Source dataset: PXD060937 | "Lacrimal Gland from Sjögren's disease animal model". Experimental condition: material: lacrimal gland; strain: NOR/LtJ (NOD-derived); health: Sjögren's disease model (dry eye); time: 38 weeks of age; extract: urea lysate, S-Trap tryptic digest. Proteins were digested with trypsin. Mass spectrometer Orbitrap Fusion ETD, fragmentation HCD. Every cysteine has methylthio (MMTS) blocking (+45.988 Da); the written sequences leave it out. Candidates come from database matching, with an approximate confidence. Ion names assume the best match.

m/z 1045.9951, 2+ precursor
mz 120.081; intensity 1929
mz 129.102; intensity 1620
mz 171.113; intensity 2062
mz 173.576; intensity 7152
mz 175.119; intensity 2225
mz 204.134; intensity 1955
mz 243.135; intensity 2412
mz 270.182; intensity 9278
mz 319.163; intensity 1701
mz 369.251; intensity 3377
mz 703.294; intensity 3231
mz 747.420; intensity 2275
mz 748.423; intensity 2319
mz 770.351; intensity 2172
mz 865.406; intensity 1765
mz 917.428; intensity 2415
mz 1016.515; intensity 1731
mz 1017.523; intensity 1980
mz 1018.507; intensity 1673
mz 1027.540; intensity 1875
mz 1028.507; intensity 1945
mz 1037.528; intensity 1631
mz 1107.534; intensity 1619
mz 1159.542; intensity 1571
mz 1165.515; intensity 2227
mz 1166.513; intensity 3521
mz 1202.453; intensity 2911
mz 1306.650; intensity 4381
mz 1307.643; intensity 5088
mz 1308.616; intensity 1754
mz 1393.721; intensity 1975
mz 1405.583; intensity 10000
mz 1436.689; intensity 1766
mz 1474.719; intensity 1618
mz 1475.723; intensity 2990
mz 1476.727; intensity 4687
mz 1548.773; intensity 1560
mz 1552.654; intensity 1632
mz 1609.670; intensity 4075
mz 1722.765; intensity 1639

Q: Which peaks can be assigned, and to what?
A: 120.08 [imm(F)] | 129.10 [y1-H2O] | 171.11 [b2] | 204.13 [y2] | 270.18 [b3] | 319.16 [y3] | 369.25 [b4] | 703.29 [y12++] | 770.35 [y7] | 917.43 [y8] | 1028.51 [b10-H2O] | 1159.54 [y10] | 1405.58 [y12] | 1552.65 [y13] | 1609.67 [y14] | 1722.77 [y15]

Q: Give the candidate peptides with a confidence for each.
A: GLVVLGFPCNQFGHQEN(deam)GK
Certainty: strong
Competing matches: none found

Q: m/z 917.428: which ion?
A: Ion y8 is the peak at m/z 917.428: the last 8 residues (FGHQENGK), charge 1+.

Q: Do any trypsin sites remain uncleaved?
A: Missed cleavages: none.